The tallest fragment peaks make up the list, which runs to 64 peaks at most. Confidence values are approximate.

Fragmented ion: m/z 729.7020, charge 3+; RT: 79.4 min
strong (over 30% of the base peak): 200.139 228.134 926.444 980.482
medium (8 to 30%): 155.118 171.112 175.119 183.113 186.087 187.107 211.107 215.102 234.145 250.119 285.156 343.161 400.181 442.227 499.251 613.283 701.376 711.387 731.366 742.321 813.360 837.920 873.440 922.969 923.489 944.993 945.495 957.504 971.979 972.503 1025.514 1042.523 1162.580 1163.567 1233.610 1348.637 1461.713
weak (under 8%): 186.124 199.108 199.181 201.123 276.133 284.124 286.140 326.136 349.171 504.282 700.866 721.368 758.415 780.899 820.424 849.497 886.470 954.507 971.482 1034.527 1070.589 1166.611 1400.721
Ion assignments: 171.112 is int VA; 186.087 is int AN; 187.107 is int DV-CO; 200.139 is a2; 211.107 is b2-NH3; 215.102 is int DV; 228.134 is b2; 234.145 is y2; 285.156 is int VAN; 286.140 is int DVA; 326.136 is b3-NH3; 343.161 is b3; 349.171 is y3; 400.181 is int DVAN; 442.227 is b4; 613.283 is y5; 731.366 is y13²⁺; 742.321 is y6; 780.899 is y14²⁺; 813.360 is y7; 837.920 is y15²⁺; 873.440 is y16²⁺; 922.969 is y17²⁺; 926.444 is y8; 971.482 is y18-H2O²⁺; 971.979 is y18-NH3²⁺; 980.482 is y18²⁺; 1025.514 is b10; 1162.580 is b11; 1233.610 is y11; 1348.637 is y12; 1461.713 is y13
Putative peptide: NLDVANVIDAHVLAETYDSK
How sure: 99%
Modified residues: none
Calculated monoisotopic mass: 2186.0855 Da
Precursor error: -0.6 ppm
Intensity explained: 68%
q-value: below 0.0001
Neutral mass: 2186.084 Da
Residues whose order the peaks leave open: N1-L2, T16-Y17, S19-K20

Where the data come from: The analysed material came from Nasonia vitripennis. The proteins had been digested by trypsin. Instrument = Q Exactive HF.